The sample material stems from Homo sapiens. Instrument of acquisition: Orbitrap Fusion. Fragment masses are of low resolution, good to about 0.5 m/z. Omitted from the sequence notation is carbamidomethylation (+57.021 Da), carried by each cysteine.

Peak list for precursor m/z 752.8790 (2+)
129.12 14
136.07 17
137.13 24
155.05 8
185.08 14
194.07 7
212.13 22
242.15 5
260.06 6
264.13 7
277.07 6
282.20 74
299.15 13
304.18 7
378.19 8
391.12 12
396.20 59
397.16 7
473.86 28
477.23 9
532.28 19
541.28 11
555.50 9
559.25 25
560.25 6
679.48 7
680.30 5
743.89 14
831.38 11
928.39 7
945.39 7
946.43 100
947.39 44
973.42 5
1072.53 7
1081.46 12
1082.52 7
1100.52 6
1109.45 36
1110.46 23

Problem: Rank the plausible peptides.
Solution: HR(+10)LDLGEDYPSGK(+8) [99%]

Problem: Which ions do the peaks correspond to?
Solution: 946.43 [b8]; 282.20 [y3-NH3]; 396.20 [y4]; 947.39 [b8 M+1]; 1109.45 [b9]; 473.86 [b8 2+]; 559.25 [y5]; 137.13 [y1-H2O]; 1110.46 [b9 M+1]; 212.13 [y2]; 532.28 [b4]; 136.07 [imm. Y]; 743.89 [p-H2O 2+]; 299.15 [y3]; 1081.46 [a9]; 541.28 [y5-H2O]; 831.38 [b7]; 555.50 [b9 2+]; 378.19 [y4-H2O]; 155.05 [y1]; 194.07 [y2-H2O]; 304.18 [b2]; 397.16 [y4 M+1]; 928.39 [b8-H2O]; 560.25 [y5 M+1]; 973.42 [y9]

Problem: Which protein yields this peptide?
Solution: ATP-dependent RNA helicase DHX15 (DHX15, O43143), residues 5 to 17.

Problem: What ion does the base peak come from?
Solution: The annotation at m/z 946.43 is b8, which stands for the first 8 residues (HRLDLGED), charge 1+.

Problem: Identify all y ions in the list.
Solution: y1, y2, y3, y4, y5 and y9.

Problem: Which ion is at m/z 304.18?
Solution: m/z 304.18 is labelled b2, which refers to the first 2 residues (HR), charge 1+.